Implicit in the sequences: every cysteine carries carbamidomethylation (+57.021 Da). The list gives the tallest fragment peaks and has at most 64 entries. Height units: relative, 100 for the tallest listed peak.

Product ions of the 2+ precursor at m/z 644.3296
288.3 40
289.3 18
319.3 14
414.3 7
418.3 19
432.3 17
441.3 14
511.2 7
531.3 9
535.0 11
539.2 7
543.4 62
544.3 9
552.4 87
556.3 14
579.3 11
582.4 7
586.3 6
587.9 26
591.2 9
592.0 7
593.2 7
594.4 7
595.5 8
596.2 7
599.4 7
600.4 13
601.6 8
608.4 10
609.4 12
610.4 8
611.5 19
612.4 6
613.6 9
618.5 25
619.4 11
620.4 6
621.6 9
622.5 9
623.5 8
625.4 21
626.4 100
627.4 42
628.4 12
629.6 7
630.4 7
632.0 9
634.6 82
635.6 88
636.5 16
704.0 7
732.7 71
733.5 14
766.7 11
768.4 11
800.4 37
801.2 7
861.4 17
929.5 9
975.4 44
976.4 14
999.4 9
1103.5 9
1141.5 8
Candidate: LAQNENSLEAAK (prob. 0.99)
Calculated monoisotopic mass: 1286.6466 Da
Precursor mass error: -1.5 ppm
Intensity explained: 39%
Cleavages seen: 10 of 11
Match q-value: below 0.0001
Stretches of unproven order: none
Fragment annotation: y4+ 418.3; y5+ +L 531.3; y6+ +S 618.5; y7+ +N 732.7; y8+ +E 861.4; y9+ +N 975.4; y10+ +Q 1103.5; y10++ 552.4; y11++ +A 587.9; b5+ 556.3; b9+ 999.4; b11+ +AA 1141.5; y6-H2O+ 600.4; b5-NH3+ 539.2; precursor-H2O++ 635.6; y6+ isotope 619.4; y7+ isotope 733.5; y9+ isotope 976.4

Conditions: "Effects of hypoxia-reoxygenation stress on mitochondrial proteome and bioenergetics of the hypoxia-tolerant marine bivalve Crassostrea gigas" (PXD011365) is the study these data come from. The material is from Magallana gigas. The study asks how hypoxia-reoxygenation stress changes mitochondrial function and the mitochondrial proteome and phosphoproteome of the hypoxia-tolerant Pacific oyster. Gill mitochondria from oysters exposed to normoxia (control), 24 h hypoxia, or hypoxia followed by 1 h reoxygenation were analysed. Total mitochondrial proteome (n=3 per condition) and phosphoprotein-enriched fractions (n=5 per condition) were measured. Conditions of this sample: material: gill mitochondria; extract: phosphoprotein-enriched mitochondrial proteins. Digest: trypsin. MS2 resolution: low (0.5 m/z tolerance).